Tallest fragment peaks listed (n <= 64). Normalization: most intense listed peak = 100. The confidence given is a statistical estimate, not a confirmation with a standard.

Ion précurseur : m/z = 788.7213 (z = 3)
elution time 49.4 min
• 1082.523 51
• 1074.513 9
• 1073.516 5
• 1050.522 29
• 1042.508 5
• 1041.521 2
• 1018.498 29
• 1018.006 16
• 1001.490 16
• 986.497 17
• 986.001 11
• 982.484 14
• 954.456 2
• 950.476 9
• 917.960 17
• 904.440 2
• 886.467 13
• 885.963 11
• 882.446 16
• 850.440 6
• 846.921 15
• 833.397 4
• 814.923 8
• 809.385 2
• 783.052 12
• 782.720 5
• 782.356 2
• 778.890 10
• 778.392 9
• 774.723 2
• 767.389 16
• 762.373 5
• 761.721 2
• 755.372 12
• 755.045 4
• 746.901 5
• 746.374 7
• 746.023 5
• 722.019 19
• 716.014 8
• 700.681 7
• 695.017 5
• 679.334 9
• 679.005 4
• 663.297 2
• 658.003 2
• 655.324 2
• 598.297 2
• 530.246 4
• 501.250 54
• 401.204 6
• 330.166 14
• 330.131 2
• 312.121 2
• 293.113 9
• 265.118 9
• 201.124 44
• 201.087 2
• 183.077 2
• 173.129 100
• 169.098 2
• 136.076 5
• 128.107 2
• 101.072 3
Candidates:
1. TVEAEAAHGTVTRHYRM(ox)YQK (high)
Modified residues: oxidation on M17 | Molecular formula: C101H158N32O32S | Mass error: -0.8 ppm | Intensity explained: 69% | Cleavages seen: 9 of 19 | Species: Homo sapiens | Measured neutral mass: 2363.142 Da
Annotated peaks:
a2+ 173.129
y18++ 1082.523
b2+ 201.124
y18-CH4SO++ 1050.522
y18+++ 722.019
y17-CH4SO++ M+1 986.497
y15++ 917.960
y17++ 1018.006
y14++ 882.446
prec-CH4SO+++ 767.389
y13++ 846.921
y16++ 982.484
b3+ 330.166
y15-CH4SO++ M+1 886.467
prec-NH3+++ 783.052
y17-CH4SO++ 986.001
y15-CH4SO++ 885.963
y12++ M+1 778.890
y17+++ M+1 679.334
y12++ 778.392
y13-CH4SO++ 814.923
y14-CH4SO++ 850.440
b4+ 401.204
y18-H2O++ 1073.516
prec-H2O+++ 782.720
Y immonium 136.076
y19+++ 755.045
b5+ 530.246
y17+++ 679.005
Q immonium 101.072
y6+ 904.440
int EAE 330.131
int EA 201.087
b8+ 809.385
int EA-H2O 183.077
int EAE-H2O 312.121

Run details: Source organism: Homo sapiens. Conditions of this sample: method: Q Exactive, LC-MS/MS. The sample was digested using trypsin. Which fragmentation method? HCD.